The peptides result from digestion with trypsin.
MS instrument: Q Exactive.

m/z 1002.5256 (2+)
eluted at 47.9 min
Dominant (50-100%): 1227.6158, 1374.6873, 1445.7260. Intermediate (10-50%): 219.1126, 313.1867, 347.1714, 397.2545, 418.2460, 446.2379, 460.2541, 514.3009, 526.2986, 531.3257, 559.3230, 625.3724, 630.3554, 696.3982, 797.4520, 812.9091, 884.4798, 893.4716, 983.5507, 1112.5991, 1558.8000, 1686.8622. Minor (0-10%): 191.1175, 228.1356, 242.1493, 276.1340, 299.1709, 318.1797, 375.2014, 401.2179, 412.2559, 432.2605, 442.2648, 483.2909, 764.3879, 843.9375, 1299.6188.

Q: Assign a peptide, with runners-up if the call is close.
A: FAVGALAFDEVSTAVEHLK 0.99

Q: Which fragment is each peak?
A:
- y13, 1445.7260
- y12, 1374.6873
- y11, 1227.6158
- y14, 1558.8000
- y8, 884.4798
- y16, 1686.8622
- y10, 1112.5991
- b5, 446.2379
- y9, 983.5507
- b2, 219.1126
- b6, 559.3230
- y17^2, 893.4716
- b7, 630.3554
- y3, 397.2545
- y4, 526.2986
- a5, 418.2460
- int. GALA, 313.1867
- y5, 625.3724
- y6, 696.3982
- y7, 797.4520
- a6, 531.3257
- int. AVG, 228.1356
- int. GAL, 242.1493
- y16^2, 843.9375
- int. AVGA, 299.1709
- a2, 191.1175
- b4, 375.2014
- b3, 318.1797

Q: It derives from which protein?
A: Protein HOMOLOG OF MAMMALIAN LYST-INTERACTING PROTEIN 5 (LIP5, Q9SZ15), residues 388 to 406 (not unique: other genes encoding it, 2).

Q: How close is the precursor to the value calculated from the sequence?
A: Referenced to the computed m/z of 1002.5255, the error is +0.1 ppm.